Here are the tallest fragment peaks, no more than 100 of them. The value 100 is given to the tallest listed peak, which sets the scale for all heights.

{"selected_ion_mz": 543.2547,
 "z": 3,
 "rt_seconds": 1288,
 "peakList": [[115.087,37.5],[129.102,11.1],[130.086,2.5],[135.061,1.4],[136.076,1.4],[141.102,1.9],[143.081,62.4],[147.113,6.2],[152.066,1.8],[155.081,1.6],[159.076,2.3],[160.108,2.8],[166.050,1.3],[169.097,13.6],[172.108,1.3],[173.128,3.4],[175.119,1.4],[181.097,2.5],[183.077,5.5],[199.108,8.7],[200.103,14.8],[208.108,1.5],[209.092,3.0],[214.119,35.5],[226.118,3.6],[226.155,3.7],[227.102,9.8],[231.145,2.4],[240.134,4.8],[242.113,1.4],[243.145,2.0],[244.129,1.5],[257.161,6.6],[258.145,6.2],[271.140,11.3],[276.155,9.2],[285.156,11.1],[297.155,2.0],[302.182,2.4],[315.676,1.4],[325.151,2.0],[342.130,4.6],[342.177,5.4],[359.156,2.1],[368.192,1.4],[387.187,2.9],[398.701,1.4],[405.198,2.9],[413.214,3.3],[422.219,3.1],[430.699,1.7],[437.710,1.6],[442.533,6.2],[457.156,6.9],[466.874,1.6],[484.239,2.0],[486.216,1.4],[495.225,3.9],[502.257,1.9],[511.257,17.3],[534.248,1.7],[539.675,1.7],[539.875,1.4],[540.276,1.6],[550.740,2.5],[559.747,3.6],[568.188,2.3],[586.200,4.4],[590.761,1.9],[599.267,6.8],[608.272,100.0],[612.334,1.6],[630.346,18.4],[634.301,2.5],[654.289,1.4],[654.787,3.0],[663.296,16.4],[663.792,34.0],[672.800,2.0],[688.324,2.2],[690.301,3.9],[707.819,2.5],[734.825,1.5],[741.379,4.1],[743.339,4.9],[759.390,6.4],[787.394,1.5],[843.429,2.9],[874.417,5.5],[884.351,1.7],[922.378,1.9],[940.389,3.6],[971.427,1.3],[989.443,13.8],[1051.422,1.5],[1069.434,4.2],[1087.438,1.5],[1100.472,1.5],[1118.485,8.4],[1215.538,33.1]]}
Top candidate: AAAAQPEDDEPKEEK
Certainty: near certain, 99%
Mods: none
Formula: C67H106N18O29
Calculated monoisotopic mass: 1626.7373 Da
Share of listed intensity explained: 80%
Bonds covered: 12 of 14
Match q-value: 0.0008
Peptide ends: one end was not made by the enzyme
Interpreted peaks: 147.11 y1, 276.16 y2, 405.20 y3, 630.35 y5, 315.68 y5 2+, 759.39 y6, 874.42 y7, 437.71 y7 2+, 989.44 y8, 495.23 y8 2+, 1118.49 y9, 559.75 y9 2+, 1215.54 y10, 608.27 y10 2+, 707.82 y12 2+, 743.34 y13 2+, 143.08 b2, 214.12 b3, 285.16 b4, 413.21 b5, 129.10 y1-H2O, 130.09 y1-NH3, 258.15 y2-H2O, 387.19 y3-H2O, 612.33 y5-H2O, 741.38 y6-H2O, 971.43 y8-H2O, 486.22 y8-H2O 2+, 1100.47 y9-H2O, 550.74 y9-H2O 2+, 599.27 y10-H2O 2+, 663.30 y11-H2O 2+, 663.79 y11-NH3 2+, 734.83 y13-NH3 2+, 115.09 a2, 257.16 a4, 172.11 int. AQ-CO, 199.11 int. PE-CO, 200.10 int. AQ, 209.09 int. PE-H2O, 226.12 int. QP, 226.16 int. PK, 227.10 int. PE, 271.14 int. AAQ, 297.16 int. AQP, 342.13 int. PED, 342.18 int. AAAQ, 368.19 int. AAQP, 457.16 int. PEDD, 484.24 int. EPKE, 586.20 int. PEDDE

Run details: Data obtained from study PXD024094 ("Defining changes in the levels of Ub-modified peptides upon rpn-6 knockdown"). This one is from Caenorhabditis elegans. Study of how proteasome loss changes ubiquitinated peptides in young adult Caenorhabditis elegans. Day-5 adult worms were fed control vector RNAi or rpn-6 RNAi, and diGly-modified peptides were enriched and quantified label-free. Worms lysed in urea, trypsin digested, diGly (K-ε-GG) antibody enrichment of Ub-peptides, C18 StageTip cleanup, label-free LC-MS/MS on Q Exactive Plus. Sample conditions: material: whole worms; genotype: wild type; time: day 5 of adulthood; extract: diGly (K-ε-GG) peptide enrichment; treatment: rpn-6 RNAi. The digesting enzyme was trypsin. The experiment used HCD for fragmentation.